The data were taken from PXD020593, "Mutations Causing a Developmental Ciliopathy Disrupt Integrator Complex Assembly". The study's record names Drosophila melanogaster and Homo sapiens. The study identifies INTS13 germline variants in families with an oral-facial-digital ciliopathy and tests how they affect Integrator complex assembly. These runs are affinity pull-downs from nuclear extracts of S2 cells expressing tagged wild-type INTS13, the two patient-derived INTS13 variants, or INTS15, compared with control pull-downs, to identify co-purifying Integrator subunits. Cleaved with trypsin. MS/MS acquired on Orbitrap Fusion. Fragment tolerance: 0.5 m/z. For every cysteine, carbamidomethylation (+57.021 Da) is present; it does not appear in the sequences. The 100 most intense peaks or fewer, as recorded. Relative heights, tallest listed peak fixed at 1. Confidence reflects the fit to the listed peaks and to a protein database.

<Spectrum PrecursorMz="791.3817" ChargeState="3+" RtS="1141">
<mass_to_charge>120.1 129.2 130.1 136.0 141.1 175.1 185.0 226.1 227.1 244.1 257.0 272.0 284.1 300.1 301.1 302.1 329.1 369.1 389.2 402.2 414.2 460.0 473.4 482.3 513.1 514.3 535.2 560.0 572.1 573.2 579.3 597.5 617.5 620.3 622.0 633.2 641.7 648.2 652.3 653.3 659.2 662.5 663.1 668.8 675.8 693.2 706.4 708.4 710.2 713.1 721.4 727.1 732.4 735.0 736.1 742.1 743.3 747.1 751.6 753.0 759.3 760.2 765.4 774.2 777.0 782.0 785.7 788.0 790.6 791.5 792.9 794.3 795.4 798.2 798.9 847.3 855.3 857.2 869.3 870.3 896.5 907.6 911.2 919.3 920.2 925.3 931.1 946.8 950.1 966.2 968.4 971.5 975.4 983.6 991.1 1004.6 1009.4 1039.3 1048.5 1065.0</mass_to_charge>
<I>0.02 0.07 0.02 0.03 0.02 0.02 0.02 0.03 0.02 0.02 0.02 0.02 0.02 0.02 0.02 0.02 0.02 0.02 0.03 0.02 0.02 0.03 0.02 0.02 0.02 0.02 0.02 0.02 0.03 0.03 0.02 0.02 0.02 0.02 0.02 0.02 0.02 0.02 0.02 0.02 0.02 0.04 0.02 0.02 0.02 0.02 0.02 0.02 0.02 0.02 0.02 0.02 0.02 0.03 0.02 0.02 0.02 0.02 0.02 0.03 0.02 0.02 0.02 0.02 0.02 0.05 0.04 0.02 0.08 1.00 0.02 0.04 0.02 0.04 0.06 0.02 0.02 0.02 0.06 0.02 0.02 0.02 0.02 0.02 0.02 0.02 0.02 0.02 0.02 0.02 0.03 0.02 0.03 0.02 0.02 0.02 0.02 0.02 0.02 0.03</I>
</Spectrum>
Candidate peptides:
- DKYQQNPEACVAVHCVAGLGR, secure
Modifications: only the fixed ones; Theoretical neutral mass: 2371.1161 Da; Error: +3.0 ppm; Bond coverage: 14 of 20; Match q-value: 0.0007; Protein: PRL-1 phosphatase (PRL-1, O61722); Protein positions: 95-115; Protein's organism: Drosophila melanogaster; Measured neutral mass: 2371.123 Da; Residues the ladder does not order: P7-C10, V16-A17, G18-G20
Fragment matches: y1 175.1 | y4 402.2 | y6 572.1 | y7 732.4 | y8 869.3 | y9 968.4 | y10 1039.3 | y15++ 798.2 | y16++ 855.3 | y17++ 919.3 | y18++ 983.6 | y19++ 1065.0 | y20+++ 753.0 | b2 244.1 | b4 535.2 | b5 663.1 | b6 777.0 | b10++ 617.5 | b7-NH3 857.2 | imm(Y) 136.0 | y8 iso1 870.3